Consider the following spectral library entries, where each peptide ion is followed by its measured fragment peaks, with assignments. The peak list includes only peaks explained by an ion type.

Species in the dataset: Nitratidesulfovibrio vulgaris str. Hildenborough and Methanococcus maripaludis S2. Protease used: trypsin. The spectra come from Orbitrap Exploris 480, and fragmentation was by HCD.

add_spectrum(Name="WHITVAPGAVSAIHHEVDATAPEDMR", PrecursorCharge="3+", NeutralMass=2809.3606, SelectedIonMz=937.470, mz=[110.072, 157.134, 159.092, 175.120, 185.129, 201.124, 223.157, 251.153, 296.153, 306.161, 324.147, 437.231, 520.268, 538.277, 619.339, 637.350, 647.280, 680.387, 685.806, 690.375, 708.389, 718.318, 754.331, 819.379, 875.444, 889.922, 890.410, 931.462, 931.796, 933.495, 1003.482, 1005.430, 1043.492, 1052.008, 1079.023, 1087.530, 1104.500, 1137.061, 1187.586, 1233.540, 1235.604, 1244.129, 1370.610, 1507.663], intensity=[11, 8, 7, 8, 5, 4, 4, 6, 9, 35, 100, 52, 9, 11, 13, 15, 11, 4, 6, 6, 23, 5, 8, 6, 12, 5, 24, 5, 20, 3, 4, 10, 4, 67, 4, 47, 10, 16, 54, 12, 6, 58, 14, 10], ion=["H immonium", "AI-CO internal", "W immonium", "y1", "AI internal", "TV internal", "HI-CO internal", "HI internal", "a2", "y2", "b2", "b3", "b4-H2O", "b4", "b5-H2O", "b5", "y5", "a6", "y12²⁺", "b6-H2O", "b6", "y6", "y13²⁺", "y7", "y25³⁺", "y16²⁺", "y8", "prec-H2O³⁺", "prec-NH3³⁺", "b9", "y19²⁺", "y9", "y20-NH3²⁺", "y20²⁺", "y21-NH3²⁺", "y21²⁺", "y10", "y22²⁺", "y23²⁺", "y11", "y24-NH3²⁺", "y24²⁺", "y12", "y13"])
Confidence: high, 99%